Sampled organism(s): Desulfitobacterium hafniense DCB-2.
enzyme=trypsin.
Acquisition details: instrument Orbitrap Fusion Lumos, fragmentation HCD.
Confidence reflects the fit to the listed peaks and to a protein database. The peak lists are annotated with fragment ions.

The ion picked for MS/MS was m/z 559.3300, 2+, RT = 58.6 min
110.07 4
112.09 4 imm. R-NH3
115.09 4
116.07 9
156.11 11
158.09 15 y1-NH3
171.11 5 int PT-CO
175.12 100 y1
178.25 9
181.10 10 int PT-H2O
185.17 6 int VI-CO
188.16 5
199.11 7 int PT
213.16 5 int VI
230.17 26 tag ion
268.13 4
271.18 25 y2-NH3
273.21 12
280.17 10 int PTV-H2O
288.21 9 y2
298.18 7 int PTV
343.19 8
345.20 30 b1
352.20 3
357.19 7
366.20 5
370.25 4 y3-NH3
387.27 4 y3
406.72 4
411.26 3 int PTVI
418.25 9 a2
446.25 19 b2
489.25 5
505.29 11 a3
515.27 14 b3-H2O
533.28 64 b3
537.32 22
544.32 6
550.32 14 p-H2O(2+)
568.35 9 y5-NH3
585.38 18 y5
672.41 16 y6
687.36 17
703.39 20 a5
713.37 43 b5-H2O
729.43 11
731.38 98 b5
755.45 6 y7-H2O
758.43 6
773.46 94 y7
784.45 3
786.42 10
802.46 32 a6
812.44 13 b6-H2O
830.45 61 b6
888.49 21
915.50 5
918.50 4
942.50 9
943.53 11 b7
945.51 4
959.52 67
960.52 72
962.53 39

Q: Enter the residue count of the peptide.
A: It contains 8 residues.

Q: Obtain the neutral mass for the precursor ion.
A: Taking the proton mass 1.00728 off the m/z and then multiplying by 2 gives 1116.645 Da.

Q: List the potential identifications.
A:
  (tmt)-DTSPTVIR, 99%

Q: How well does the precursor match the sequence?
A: Calculation gives m/z 559.3244, hence an error of +10.1 ppm.

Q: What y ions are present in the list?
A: y1, y2, y3, y5, y6 and y7.